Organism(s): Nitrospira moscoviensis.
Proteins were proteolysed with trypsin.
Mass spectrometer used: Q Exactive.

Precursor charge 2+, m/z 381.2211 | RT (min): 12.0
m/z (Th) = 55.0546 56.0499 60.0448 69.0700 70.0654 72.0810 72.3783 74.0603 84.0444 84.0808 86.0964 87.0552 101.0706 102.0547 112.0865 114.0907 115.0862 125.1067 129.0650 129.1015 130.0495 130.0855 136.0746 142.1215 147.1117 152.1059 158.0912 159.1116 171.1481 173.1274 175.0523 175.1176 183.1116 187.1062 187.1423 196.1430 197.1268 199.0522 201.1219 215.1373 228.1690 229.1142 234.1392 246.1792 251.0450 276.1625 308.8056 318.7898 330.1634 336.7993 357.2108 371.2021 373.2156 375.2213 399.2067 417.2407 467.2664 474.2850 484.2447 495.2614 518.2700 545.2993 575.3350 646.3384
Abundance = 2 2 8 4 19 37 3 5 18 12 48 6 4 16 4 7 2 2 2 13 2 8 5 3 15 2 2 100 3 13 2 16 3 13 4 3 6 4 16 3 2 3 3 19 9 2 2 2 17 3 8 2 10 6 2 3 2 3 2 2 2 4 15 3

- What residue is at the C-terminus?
  Lysine (K).

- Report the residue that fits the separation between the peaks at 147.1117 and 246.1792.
  The spacing of 99.0675 matches valine (V), whose residue mass is 99.0684.

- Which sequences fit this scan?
  1. SVTVEVK	99%

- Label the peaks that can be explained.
  - a1, 60.0448
- imm V, 72.0810
- imm T, 74.0603
- imm E-18, 84.0444
- imm K-17, 84.0808
- imm E, 102.0547
- y1-18, 129.1015
- y1-17, 130.0855
- y1, 147.1117
- a2, 159.1116
- internal VT-28, 173.1274
- internal VT-18, 183.1116
- b2, 187.1062
- internal VT, 201.1219
- y2-18, 228.1690
- internal VE, 229.1142
- y2, 246.1792
- internal TVE, 330.1634
- y3-18, 357.2108
- y3, 375.2213
- y4, 474.2850
- y5, 575.3350